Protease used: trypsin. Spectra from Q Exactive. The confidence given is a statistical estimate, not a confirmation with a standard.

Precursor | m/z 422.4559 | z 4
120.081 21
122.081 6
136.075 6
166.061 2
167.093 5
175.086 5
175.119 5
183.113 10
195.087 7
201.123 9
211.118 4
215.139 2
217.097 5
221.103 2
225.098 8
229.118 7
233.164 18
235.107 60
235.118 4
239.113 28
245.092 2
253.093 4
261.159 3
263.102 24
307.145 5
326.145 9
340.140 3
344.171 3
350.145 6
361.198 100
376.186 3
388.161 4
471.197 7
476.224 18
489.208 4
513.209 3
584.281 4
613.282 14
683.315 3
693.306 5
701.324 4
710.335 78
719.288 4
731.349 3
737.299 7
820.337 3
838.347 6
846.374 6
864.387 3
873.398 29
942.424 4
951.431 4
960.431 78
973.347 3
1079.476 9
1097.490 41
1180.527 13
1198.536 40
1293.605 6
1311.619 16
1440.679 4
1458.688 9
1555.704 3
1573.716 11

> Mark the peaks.
ion	m/z
y1 +R	175.119
y2 +W	361.198
y3 +D	476.224
y4 +H	613.282
y4^2	307.145
y5 +P	710.335
y6 +Y	873.398
y7 +S	960.431
y8 +H	1097.490
y9 +T	1198.536
y10 +I	1311.619
y11 +F	1458.688
y12 +D	1573.716
b2 +LD	229.118
b3 +F	376.186
y2-NH3	344.171
y5-NH3	693.306
y7-H2O	942.424
y8-H2O	1079.476
y9-H2O	1180.527
y10-H2O	1293.605
y11-H2O	1440.679
y12-H2O	1555.704
a2	201.123
int TH-CO	211.118
int IT	215.139
int TH-H2O	221.103
int HS	225.098
int FI-CO	233.164
int DF-CO	235.107
int PH	235.118
int TH	239.113
int HD	253.093
int FI	261.159
int DF	263.102
int THS	326.145
int PHD	350.145
int HSY	388.161
int THSY	489.208
int YPHD	513.209
F immonium	120.081
Y immonium	136.075

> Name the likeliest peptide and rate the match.
LDFITHSYPHDWR - 99%

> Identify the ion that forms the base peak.
m/z 361.198 is identified as y2, representing the last 2 residues (WR), charge 1+.